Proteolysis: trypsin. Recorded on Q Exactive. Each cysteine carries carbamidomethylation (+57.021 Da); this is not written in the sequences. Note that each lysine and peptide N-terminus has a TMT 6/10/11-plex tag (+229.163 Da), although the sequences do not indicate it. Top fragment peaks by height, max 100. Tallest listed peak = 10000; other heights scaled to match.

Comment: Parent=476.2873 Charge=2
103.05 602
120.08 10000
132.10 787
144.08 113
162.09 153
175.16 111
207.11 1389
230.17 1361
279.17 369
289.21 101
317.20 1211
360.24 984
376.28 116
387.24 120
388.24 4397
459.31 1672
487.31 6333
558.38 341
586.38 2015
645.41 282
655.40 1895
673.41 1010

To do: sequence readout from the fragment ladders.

The 2+ precursor at m/z 476.2873 corresponds to a neutral mass of 950.560 Da.

b series, N-terminal residue first, counted from a proton (1.007):
b1 317.20: +316.19 = S with the terminal +229.16
b2 388.24: +71.04 = A
b3 487.31: +99.07 = V
b4 586.38: +99.07 = V
b5 673.41: +87.03 = S
MH+ less water exceeds the last b ion by 260.15, corresponding to a gap, perhaps F + L/I

What the steps support is SAVVS[gap 260.15]; they leave the rest open.

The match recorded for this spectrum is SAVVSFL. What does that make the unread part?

The gap of 260.15 is FL, calculated 260.152.
Total: 950.564 Da calculated, 950.560 Da from the precursor.

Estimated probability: 99%
Peak annotations:
mz,ion
120.08,Imm-F
132.10,y1
230.17,intact tag
279.17,y2
289.21,a1
317.20,b1
360.24,a2
388.24,b2
459.31,a3
487.31,b3
558.38,a4
586.38,b4
645.41,a5
655.40,b5-18
673.41,b5